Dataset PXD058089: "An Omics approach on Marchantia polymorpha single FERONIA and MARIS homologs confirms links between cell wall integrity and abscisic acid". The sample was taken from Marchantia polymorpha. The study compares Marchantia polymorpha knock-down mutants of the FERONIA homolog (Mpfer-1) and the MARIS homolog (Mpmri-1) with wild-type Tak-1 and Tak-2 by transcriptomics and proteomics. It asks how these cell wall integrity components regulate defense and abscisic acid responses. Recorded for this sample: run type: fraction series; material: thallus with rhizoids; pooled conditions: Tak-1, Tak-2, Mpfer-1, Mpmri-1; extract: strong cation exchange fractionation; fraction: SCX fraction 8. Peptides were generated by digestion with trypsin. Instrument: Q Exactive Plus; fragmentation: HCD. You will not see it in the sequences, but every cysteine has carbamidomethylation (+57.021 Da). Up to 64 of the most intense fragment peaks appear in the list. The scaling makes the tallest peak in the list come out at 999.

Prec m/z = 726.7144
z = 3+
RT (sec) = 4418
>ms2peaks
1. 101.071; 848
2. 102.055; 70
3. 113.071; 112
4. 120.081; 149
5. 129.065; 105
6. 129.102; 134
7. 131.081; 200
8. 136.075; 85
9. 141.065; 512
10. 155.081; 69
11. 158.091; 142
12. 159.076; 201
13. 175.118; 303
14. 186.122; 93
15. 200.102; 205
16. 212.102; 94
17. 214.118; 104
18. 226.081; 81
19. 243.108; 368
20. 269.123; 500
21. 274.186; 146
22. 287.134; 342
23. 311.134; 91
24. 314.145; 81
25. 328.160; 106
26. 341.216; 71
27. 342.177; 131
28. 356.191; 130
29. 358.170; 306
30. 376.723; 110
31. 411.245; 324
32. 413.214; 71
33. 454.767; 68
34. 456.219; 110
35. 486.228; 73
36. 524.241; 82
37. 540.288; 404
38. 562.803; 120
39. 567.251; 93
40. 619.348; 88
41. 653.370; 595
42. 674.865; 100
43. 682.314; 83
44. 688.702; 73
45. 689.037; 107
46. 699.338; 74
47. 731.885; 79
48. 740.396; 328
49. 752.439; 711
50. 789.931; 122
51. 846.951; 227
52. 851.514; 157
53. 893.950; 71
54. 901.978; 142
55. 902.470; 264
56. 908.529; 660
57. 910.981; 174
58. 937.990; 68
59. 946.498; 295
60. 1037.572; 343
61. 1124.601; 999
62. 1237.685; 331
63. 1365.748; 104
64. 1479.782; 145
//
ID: GTQAQNVNQLSEGVVLEHVR, probability 99%
Formula: C91H152N30O32
Precursor error: +1.1 ppm
Backbone bonds with an ion: 18 of 19
Annotation: 101.071: immonium Q; 102.055: immonium E; 131.081: a_2; 141.065: b_2-H2O; 158.091: y_1-NH3; 159.076: b_2; 175.118: y_1; 186.122: internal NV-CO; 200.102: internal QA; 214.118: internal NV; 243.108: internal QN; 269.123: b_3-H2O; 274.186: y_2; 287.134: b_3; 314.145: internal AQN; 328.160: internal QAQ; 342.177: internal QNV; 356.191: internal NQL; 358.170: b_4; 376.723: y_6²⁺; 411.245: y_3; 413.214: internal AQNV; 454.767: y_8²⁺; 456.219: internal QNVN; 486.228: b_5; 540.288: y_4; 562.803: y_10²⁺; 619.348: y_11²⁺; 653.370: y_5; 674.865: y_12-NH3²⁺; 682.314: b_7-NH3; 699.338: b_7; 731.885: y_13-NH3²⁺; 740.396: y_13²⁺; 752.439: y_6; 789.931: y_14²⁺; 846.951: y_15²⁺; 851.514: y_7; 901.978: y_16-H2O²⁺; 902.470: y_16-NH3²⁺; 908.529: y_8; 910.981: y_16²⁺; 937.990: y_17-NH3²⁺; 946.498: y_17²⁺; 1037.572: y_9; 1124.601: y_10; 1237.685: y_11; 1365.748: y_12; 1479.782: y_13